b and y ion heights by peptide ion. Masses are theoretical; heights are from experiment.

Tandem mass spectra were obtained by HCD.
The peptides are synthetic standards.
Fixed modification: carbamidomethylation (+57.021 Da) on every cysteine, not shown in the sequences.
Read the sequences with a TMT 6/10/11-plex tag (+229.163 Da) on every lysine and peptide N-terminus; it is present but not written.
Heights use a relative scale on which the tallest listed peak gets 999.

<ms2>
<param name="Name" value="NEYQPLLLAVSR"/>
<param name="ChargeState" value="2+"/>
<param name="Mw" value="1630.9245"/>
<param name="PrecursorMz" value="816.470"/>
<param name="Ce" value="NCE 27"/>
<masses>175.119 262.151 344.213 361.219 432.257 473.256 545.341 636.319 658.425 764.378 868.561 974.514 996.620 1087.599 1159.683 1200.683 1271.720 1288.726</masses>
<heights>420 130 410 90 180 879 150 470 50 999 719 170 200 200 310 100 120 100</heights>
<ann>"y1" "y2" "b1" "y3" "y4" "b2" "y5" "b3" "y6" "b4" "y8" "b6" "y9" "b7" "y10" "b8" "b9" "y11"</ann>
</ms2>

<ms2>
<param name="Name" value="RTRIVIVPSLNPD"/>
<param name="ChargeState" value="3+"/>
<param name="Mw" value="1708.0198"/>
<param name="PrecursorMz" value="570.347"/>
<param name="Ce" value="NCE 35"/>
<masses>231.098 345.140 386.271 428.290 484.832 534.366 582.893 626.409 682.951 739.972 1067.725</masses>
<heights>999 20 10 20 60 190 30 370 260 789 20</heights>
<ann>"y2" "y3" "b1" "b5^2" "b6^2" "b7^2" "b8^2" "b9^2" "b10^2" "b11^2" "b7"</ann>
</ms2>

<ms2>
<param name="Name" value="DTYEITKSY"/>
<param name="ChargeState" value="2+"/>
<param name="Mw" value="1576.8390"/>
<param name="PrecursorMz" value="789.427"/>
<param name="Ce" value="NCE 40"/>
<masses>182.081 269.113 345.197 446.245 609.308 626.371 655.374 698.890 727.419 738.351 840.503 851.435 952.482 969.545 1132.609 1233.656</masses>
<heights>20 10 999 460 280 180 70 20 220 749 100 200 90 100 30 40</heights>
<ann>"y1" "y2" "b1" "b2" "b3" "y3" "b7^2" "b8^2" "y4" "b4" "y5" "b5" "b6" "y6" "y7" "y8"</ann>
</ms2>

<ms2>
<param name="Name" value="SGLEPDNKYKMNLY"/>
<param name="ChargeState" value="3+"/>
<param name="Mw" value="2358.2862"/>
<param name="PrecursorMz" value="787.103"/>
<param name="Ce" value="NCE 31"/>
<masses>182.081 317.202 374.224 487.308 616.350 650.369 709.418 731.901 766.439 828.430 872.479 897.507 937.000 1022.053 1060.570</masses>
<heights>15 92 92 169 492 123 46 77 999 569 522 92 46 77 61</heights>
<ann>"y1" "b1" "b2" "b3" "b4" "b8^2" "y7^2" "b9^2" "y8^2" "b6" "y10^2" "y5" "y11^2" "y13^2" "y6"</ann>
</ms2>

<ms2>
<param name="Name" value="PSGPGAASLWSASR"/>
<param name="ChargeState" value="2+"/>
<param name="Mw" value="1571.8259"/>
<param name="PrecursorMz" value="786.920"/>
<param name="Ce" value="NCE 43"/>
<masses>175.119 262.151 333.188 414.255 420.220 439.230 471.276 606.299 625.351 696.388 719.383 767.425 806.416 854.457 877.453 948.490 967.541 1005.511 1102.564 1159.585 1240.652 1246.617 1398.721</masses>
<heights>999 240 180 779 340 110 669 340 589 619 130 519 110 749 90 100 300 60 290 150 50 140 170</heights>
<ann>"y1" "y2" "y3" "b2" "y4" "y8^2" "b3" "y5" "b5" "b6" "y6" "b7" "y7" "b8" "y8" "y9" "b9" "y10" "y11" "y12" "b11" "y13" "b13"</ann>
</ms2>

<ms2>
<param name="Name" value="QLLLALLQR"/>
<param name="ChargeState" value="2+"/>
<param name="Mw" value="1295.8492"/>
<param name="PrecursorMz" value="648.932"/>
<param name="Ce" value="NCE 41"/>
<masses>175.119 303.178 358.229 416.262 470.321 471.313 529.346 584.397 600.383 697.481 713.467 768.518 826.551 881.602 939.635 994.686</masses>
<heights>679 100 689 90 40 509 80 699 150 659 200 999 250 380 370 70</heights>
<ann>"y1" "y2" "b1" "y3" "y8^2" "b2" "y4" "b3" "y5" "b4" "y6" "b5" "y7" "b6" "y8" "b7"</ann>
</ms2>

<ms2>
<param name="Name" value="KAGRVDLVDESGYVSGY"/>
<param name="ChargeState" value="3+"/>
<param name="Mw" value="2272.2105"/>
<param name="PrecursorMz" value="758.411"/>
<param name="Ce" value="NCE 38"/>
<masses>182.081 239.103 326.135 425.203 436.298 485.832 543.345 587.428 599.887 649.421 706.935 771.456 814.972 843.483 925.015 974.549 1085.683 1412.863</masses>
<heights>569 310 110 20 40 20 430 60 90 80 779 190 200 999 310 30 20 20</heights>
<ann>"y1" "y2" "y3" "y4" "b4^2" "b5^2" "b6^2" "b1" "b7^2" "b8^2" "b9^2" "b10^2" "b11^2" "b12^2" "b13^2" "b14^2" "b6" "b9"</ann>
</ms2>

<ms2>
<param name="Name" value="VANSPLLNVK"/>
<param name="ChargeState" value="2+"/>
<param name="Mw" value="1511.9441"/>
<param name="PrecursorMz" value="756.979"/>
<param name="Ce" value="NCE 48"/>
<masses>329.239 376.276 400.276 475.344 514.319 589.387 601.351 698.403 702.471 811.488 815.555 912.608 924.572 999.640 1038.615 1184.720</masses>
<heights>999 599 589 220 649 220 420 40 130 150 30 70 30 10 30 10</heights>
<ann>"b1" "y1" "b2" "y2" "b3" "y3" "b4" "b5" "y4" "b6" "y5" "y6" "b7" "y7" "b8" "y9"</ann>
</ms2>

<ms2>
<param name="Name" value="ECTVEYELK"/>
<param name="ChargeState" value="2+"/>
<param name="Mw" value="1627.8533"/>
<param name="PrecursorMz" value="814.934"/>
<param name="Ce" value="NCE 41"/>
<masses>359.213 376.276 489.360 519.243 618.402 620.291 719.360 781.466 848.402 910.508 1009.577 1011.465 1110.624 1140.508 1253.592 1270.655</masses>
<heights>799 659 490 699 210 899 539 290 999 140 60 340 40 270 50 50</heights>
<ann>"b1" "y1" "y2" "b2" "y3" "b3" "b4" "y4" "b5" "y5" "y6" "b6" "y7" "b7" "b8" "y8"</ann>
</ms2>

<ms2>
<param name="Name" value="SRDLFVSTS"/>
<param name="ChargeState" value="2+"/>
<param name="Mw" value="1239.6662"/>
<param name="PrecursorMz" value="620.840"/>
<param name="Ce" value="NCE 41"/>
<masses>106.050 207.098 294.130 317.202 351.211 424.745 473.303 474.279 517.795 568.319 588.330 701.414 848.483 924.479 947.551 1034.583</masses>
<heights>115 344 33 65 377 999 115 377 327 65 360 295 786 49 147 82</heights>
<ann>"y1" "y2" "y3" "b1" "b4^2" "b5^2" "b2" "b6^2" "b7^2" "b8^2" "b3" "b4" "b5" "y8" "b6" "b7"</ann>
</ms2>

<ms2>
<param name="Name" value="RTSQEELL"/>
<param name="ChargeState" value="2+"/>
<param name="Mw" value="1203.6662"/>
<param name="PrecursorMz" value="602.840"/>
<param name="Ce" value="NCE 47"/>
<masses>132.102 245.186 351.708 386.271 416.230 480.751 487.319 574.351 702.410 831.452 960.495</masses>
<heights>310 140 310 120 999 539 40 390 190 420 200</heights>
<ann>"y1" "y2" "b4^2" "b1" "b5^2" "b6^2" "b2" "b3" "b4" "b5" "b6"</ann>
</ms2>